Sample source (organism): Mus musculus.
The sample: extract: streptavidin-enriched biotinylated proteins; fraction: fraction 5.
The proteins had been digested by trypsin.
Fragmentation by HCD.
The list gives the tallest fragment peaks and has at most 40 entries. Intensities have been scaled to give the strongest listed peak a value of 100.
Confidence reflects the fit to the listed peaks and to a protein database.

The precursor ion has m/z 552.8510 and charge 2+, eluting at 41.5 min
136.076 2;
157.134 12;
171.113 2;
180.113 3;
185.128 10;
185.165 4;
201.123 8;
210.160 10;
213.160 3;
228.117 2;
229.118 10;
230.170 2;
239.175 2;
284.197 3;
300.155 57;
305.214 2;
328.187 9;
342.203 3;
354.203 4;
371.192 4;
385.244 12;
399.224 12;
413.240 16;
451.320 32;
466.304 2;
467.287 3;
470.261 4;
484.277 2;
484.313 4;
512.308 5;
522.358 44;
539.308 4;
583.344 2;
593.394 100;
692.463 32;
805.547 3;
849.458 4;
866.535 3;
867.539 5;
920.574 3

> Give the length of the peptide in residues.
8 amino acid residues.

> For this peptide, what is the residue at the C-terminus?
K = lysine.

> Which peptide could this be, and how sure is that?
* ALDLVAAK[+304.2071] (very strong, 99%)

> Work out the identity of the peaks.
| m/z | ion |
|---|---|
| 157.134 | a2 |
| 171.113 | int. VA |
| 185.128 | b2 |
| 185.165 | int. LV-CO |
| 201.123 | int. LD-CO |
| 213.160 | int. LV |
| 229.118 | int. LD |
| 284.197 | int. LVA |
| 300.155 | b3 |
| 305.214 | tag ion |
| 328.187 | int. DLV |
| 342.203 | int. LDL |
| 385.244 | a4 |
| 399.224 | int. DLVA |
| 413.240 | b4 |
| 451.320 | y1 |
| 484.313 | a5 |
| 512.308 | b5 |
| 522.358 | y2 |
| 583.344 | b6 |
| 593.394 | y3 |
| 692.463 | y4 |
| 805.547 | y5 |
| 920.574 | y6 |

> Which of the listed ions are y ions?
y1, y2, y3, y4, y5 and y6.

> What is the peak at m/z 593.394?
The annotation at m/z 593.394 is y3, which stands for the last 3 residues (AAK), charge 1+.

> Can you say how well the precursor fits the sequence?
The expected m/z is 552.8510, making the error 0.0 ppm.

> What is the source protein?
26S proteasome non-ATPase regulatory subunit 3 (Psmd3, P14685), residues 198 to 205.